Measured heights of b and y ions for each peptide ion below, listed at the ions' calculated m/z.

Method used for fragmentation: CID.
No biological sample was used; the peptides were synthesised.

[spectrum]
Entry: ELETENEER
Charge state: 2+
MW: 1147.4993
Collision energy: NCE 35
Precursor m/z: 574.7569
	(175.1190 23) y1
	(243.1339 22) b2
	(274.1272 16) y4^2
	(304.1616 19) y2
	(372.1765 17) b3
	(389.1723 25) y6^2
	(433.2041 17) y3
	(453.6936 35) y7^2
	(473.2242 27) b4
	(510.2356 42) y8^2
	(547.2471 100) y4
	(602.2668 16) b5
	(676.2897 30) y5
	(777.3373 51) y6
	(845.3523 4) b7
	(906.3799 29) y7
	(974.3949 21) b8
	(1019.4640 11) y8

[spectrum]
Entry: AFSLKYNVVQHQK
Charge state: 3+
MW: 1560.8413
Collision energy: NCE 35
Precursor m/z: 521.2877
	(147.1128 1) y1
	(219.1128 7) b2
	(274.1656 2) b5^2
	(275.1714 3) y2
	(306.1448 1) b3
	(320.1823 2) y5^2
	(355.6972 1) b6^2
	(369.7165 1) y6^2
	(412.2303 5) y3
	(419.2289 1) b4
	(426.7379 1) y7^2
	(462.2529 2) b8^2
	(508.2696 7) y8^2
	(511.7871 6) b9^2
	(540.2889 10) y4
	(547.3239 1) b5
	(572.3171 4) y9^2
	(628.8591 9) y10^2
	(639.3573 11) y5
	(644.3458 9) b11^2
	(672.3751 100) y11^2
	(708.3751 2) b12^2
	(710.3872 1) b6
	(738.4257 1) y6
	(824.4301 5) b7
	(852.4686 1) y7
	(923.4985 7) b8
	(1015.5320 1) y8
	(1022.5670 1) b9
	(1143.6270 1) y9
	(1150.6255 1) b10

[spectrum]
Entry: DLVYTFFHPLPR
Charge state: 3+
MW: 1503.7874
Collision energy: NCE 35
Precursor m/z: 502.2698
	(175.1190 1) y1
	(229.1183 32) b2
	(241.6579 1) y4^2
	(272.1717 1) y2
	(310.1874 4) y5^2
	(328.1867 19) b3
	(383.7216 4) y6^2
	(385.2558 1) y3
	(457.2558 7) y7^2
	(482.3085 5) y4
	(491.2500 3) b4
	(512.2504 1) b8^2
	(589.3113 100) y9^2
	(592.2977 1) b5
	(619.3674 1) y5
	(638.8455 83) y10^2
	(665.8452 1) b11^2
	(695.3875 1) y11^2
	(739.3661 1) b6
	(766.4359 1) y6
	(886.4345 1) b7
	(913.5043 1) y7
	(1014.5519 1) y8
	(1023.4935 1) b8
	(1233.6302 1) b10

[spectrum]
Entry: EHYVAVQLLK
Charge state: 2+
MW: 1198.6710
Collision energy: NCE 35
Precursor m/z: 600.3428
	(260.1969 6) y2
	(267.1088 24) b2
	(300.6425 1) b5^2
	(350.1767 1) b6^2
	(373.2809 5) y3
	(414.2060 1) b7^2
	(430.1721 26) b3
	(467.2920 1) y8^2
	(470.7480 3) b8^2
	(501.3395 23) y4
	(529.2405 10) b4
	(535.8215 20) y9^2
	(671.4450 61) y6
	(699.3461 7) b6
	(770.5134 51) y7
	(827.4046 2) b7
	(933.5768 100) y8
	(940.4887 6) b8
	(1053.5728 6) b9

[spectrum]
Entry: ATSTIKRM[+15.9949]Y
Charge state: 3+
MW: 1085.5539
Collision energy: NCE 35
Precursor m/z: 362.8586
	(173.0921 9) b2
	(182.0812 1) y1
	(243.1125 1) y3^2
	(260.1241 1) b3
	(307.1600 1) y4^2
	(329.1166 1) y2
	(363.7020 1) y5^2
	(379.7296 2) b7^2
	(414.2258 3) y6^2
	(453.2473 1) b8^2
	(457.7419 100) y7^2
	(474.2558 1) b5
	(485.2177 1) y3
	(508.2657 15) y8^2
	(613.3126 1) y4
	(726.3967 1) y5
	(827.4444 1) y6

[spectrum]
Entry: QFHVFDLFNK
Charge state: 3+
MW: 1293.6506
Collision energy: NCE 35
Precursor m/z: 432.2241
	(147.1128 4) y1
	(204.6157 5) y3^2
	(207.1002 1) b3^2
	(256.6344 5) b4^2
	(261.1557 32) y2
	(261.1577 32) y4^2
	(276.1343 1) b2
	(318.6712 4) y5^2
	(330.1686 14) b5^2
	(387.6821 15) b6^2
	(392.2054 15) y6^2
	(408.2242 100) y3
	(413.1932 33) b3
	(441.7396 10) y7^2
	(444.2242 4) b7^2
	(510.2691 7) y8^2
	(512.2616 7) b4
	(517.7584 2) b8^2
	(521.3082 36) y4
	(574.7798 5) b9^2
	(583.8033 14) y9^2
	(636.3351 44) y5
	(659.3300 1) b5
	(774.3569 5) b6
	(783.4036 16) y6
	(882.4720 2) y7
	(887.4410 2) b7
	(1034.5094 1) b8

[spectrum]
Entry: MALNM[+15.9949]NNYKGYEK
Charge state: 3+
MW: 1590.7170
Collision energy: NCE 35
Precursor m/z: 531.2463
	(203.0849 8) b2
	(276.1554 1) y2
	(312.6712 1) y5^2
	(316.1689 3) b3
	(394.2029 1) y6^2
	(430.2119 1) b4
	(439.2187 1) y3
	(451.2243 1) y7^2
	(496.2402 3) y4
	(508.2458 3) y8^2
	(577.2473 1) b5
	(577.2601 1) b10^2
	(581.7635 5) y9^2
	(624.3351 1) y5
	(638.7850 34) y10^2
	(658.7917 1) b11^2
	(691.2902 1) b6
	(695.3270 100) y11^2
	(723.3130 2) b12^2
	(730.8456 68) y12^2
	(787.3985 1) y6
	(805.3331 1) b7
	(901.4414 1) y7
	(968.3964 1) b8
	(1015.4843 1) y8
	(1096.4915 1) b9
	(1162.5198 1) y9
	(1316.5762 1) b11